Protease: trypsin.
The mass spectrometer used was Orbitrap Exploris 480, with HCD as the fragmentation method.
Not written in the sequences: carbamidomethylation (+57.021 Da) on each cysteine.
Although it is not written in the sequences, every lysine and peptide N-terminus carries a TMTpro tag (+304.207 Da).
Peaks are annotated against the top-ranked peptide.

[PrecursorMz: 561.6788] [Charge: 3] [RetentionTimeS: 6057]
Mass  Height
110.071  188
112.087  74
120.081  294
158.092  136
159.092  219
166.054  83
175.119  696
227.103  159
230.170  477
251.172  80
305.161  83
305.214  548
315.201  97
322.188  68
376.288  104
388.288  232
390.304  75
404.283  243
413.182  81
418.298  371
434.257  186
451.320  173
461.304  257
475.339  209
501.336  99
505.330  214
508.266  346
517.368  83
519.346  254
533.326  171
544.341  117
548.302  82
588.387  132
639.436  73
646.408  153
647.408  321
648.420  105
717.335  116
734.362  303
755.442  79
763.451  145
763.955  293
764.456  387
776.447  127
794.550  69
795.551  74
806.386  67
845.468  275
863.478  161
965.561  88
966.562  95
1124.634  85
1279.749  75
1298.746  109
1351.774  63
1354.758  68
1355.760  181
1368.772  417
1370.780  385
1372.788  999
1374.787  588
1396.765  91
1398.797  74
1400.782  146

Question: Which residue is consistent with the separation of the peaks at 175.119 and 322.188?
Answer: Observed difference: 147.069. Matching residue: phenylalanine (F). Residue mass: 147.068.

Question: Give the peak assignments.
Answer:
175.119: y1
322.188: y2
508.266: y3
734.362: y5
1279.749: y7
404.283: b1
517.368: b2
475.339: b3(2+)
588.387: b5(2+)
158.092: y1-NH3
305.161: y2-NH3
717.335: y5-NH3
376.288: a1
413.182: int. PEW
112.087: imm(R-NH3)
120.081: imm(F)
159.092: imm(W)
305.214: whole tag

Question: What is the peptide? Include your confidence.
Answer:
- VLKPEWFR, 99%

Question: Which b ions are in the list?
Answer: b1, b2, b3 and b5.

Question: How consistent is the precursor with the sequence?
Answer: With a calculated m/z of 561.6794, the error comes to -1.1 ppm.

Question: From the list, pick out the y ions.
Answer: y1, y2, y3, y5 and y7.